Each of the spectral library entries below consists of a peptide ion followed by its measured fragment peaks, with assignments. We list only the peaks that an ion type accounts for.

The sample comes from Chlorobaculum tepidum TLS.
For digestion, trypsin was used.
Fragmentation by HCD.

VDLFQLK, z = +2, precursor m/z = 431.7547
187.1076 : 689 <a2>
215.1026 : 512 <b2>
260.1966 : 661 <y2>
370.2449 : 354 <y3-H2O>
371.2293 : 560 <y3-NH3>
376.1870 : 260 <internal DLF>
388.2554 : 394 <y3>
389.2184 : 642 <internal LFQ>
504.2458 : 263 <internal DLFQ>
535.3249 : 661 <y4>
648.4081 : 894 <y5>
745.4210 : 147 <y6-H2O>
763.4343 : 999 <y6>
Conf.: 0.99

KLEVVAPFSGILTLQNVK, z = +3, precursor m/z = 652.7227
187.1439 : 86 <internal LT-CO>
197.1282 : 169 <internal LT-H2O>
201.1235 : 77 <internal EV-CO>
215.1389 : 117 <internal LT>
217.1333 : 105 <internal PF-CO>
229.1180 : 48 <internal EV>
235.1069 : 74 <internal FS>
242.1498 : 162 <internal LQ>
242.1871 : 46 <b2>
243.1079 : 77 <internal QN>
245.1280 : 80 <internal PF>
246.1809 : 75 <y2>
258.1441 : 58 <internal SGI>
314.1490 : 103 <internal PFS-H2O>
332.1612 : 53 <internal PFS>
342.1776 : 71 <internal QNV>
343.1980 : 112 <y3-NH3>
356.1932 : 56 <internal LQN>
360.2243 : 233 <y3>
369.2313 : 114 <b7++>
371.2292 : 84 <b3>
399.2473 : 55 <y7-H2O++>
457.2418 : 51 <internal TLQN>
470.2985 : 101 <b4>
471.2564 : 150 <y4-NH3>
477.2754 : 78 <b9-H2O++>
488.2824 : 220 <y4>
502.2657 : 58 <internal PFSGI>
505.7862 : 108 <b10-H2O++>
569.3655 : 185 <b5>
601.3665 : 413 <y5>
612.4094 : 64 <a6>
640.4028 : 917 <b6>
702.4143 : 999 <y6>
737.4521 : 62 <b7>
797.4910 : 61 <y7-H2O>
815.4979 : 704 <y7>
884.5219 : 181 <b8>
928.5819 : 113 <y8>
971.5543 : 77 <b9>
985.6013 : 154 <y9>
1010.5650 : 83 <b10-H2O>
1028.5770 : 819 <b10>
1072.6346 : 100 <y10>
1141.6608 : 304 <b11>
Conf.: 0.99